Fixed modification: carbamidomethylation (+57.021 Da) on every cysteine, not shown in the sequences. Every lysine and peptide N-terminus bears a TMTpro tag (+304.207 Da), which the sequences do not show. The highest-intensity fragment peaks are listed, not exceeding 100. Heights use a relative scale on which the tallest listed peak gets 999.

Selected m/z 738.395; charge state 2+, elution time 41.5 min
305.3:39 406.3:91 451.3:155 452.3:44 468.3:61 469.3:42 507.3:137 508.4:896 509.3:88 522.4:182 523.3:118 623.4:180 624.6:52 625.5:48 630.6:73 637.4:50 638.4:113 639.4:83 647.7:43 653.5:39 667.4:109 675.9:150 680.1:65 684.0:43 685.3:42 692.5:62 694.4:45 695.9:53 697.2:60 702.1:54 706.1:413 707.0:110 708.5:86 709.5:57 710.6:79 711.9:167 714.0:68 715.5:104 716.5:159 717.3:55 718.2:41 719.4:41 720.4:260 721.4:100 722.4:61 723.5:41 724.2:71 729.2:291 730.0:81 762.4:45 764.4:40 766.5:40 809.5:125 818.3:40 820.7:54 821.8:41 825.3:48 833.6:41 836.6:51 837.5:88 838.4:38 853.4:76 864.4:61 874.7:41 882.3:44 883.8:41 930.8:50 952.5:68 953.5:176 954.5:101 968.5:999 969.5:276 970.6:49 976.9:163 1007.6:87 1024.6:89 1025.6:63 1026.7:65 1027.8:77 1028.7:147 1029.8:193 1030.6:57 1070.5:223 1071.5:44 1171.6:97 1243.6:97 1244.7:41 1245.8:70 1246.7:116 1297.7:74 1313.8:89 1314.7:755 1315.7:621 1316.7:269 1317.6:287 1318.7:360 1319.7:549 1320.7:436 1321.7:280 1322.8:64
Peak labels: 406.3 = b1+, 451.3 = y1+, 452.3 = y1+ M+1, 507.3 = b2+, 508.4 = y2+, 509.3 = y2+ M+1, 623.4 = y3+, 667.4 = b3+, 809.5 = y4+, 853.4 = b4+, 952.5 = y5-NH3+, 968.5 = b5+, 969.5 = y5+, 970.6 = y5+ M+1, 1070.5 = y6+, 1071.5 = y6+ M+1
Proposed peptide: TTCWDGK (very strong)
Monoisotopic mass: 1474.7735 Da
Precursor neutral mass: 1474.775 Da

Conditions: The analysed material came from Homo sapiens. Recorded for this sample: material: retina (macular punch inferior to fovea); mixed in multiplex: post-mortem interval 12 h and 18 h, 7 donors; fraction: high pH fraction 27% acetonitrile. Protease used: trypsin. Spectra were acquired by CID fragmentation; the instrument was Orbitrap Eclipse. Fragment tolerance: 0.5 m/z.